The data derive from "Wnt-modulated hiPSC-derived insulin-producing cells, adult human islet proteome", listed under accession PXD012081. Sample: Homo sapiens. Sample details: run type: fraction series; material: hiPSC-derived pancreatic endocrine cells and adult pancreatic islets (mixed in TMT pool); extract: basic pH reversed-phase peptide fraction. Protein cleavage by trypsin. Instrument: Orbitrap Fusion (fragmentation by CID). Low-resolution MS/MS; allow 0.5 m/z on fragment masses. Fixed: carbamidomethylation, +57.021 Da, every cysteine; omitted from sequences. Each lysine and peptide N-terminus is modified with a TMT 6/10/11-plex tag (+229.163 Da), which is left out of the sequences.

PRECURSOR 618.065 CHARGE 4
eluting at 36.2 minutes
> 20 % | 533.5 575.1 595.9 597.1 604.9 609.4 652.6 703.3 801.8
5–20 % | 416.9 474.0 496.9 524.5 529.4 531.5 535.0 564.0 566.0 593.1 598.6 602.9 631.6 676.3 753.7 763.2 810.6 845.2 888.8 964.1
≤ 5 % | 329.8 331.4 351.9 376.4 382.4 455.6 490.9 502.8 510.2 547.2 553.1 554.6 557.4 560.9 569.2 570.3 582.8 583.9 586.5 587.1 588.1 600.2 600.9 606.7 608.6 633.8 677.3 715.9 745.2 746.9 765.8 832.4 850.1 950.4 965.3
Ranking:
1. ESTESSNTTIEDEDVKAR - 99%
Intensity explained: 30%; From protein: Calcium/calmodulin-dependent protein kinase type II subunit delta (CAMK2D, Q13557); Position in protein: 329-346; Measured neutral mass: 2468.231 Da
Labelled peaks: 474.0 -> y6++, 531.5 -> y7++, 533.5 -> b8++, 547.2 -> b3, 595.9 -> y8++, 631.6 -> b10-H2O++, 652.6 -> y9++, 676.3 -> b4, 677.3 -> b4 isotope, 703.3 -> y10++, 753.7 -> y11++ or b12-H2O++, 810.6 -> y12++, 832.4 -> b6-H2O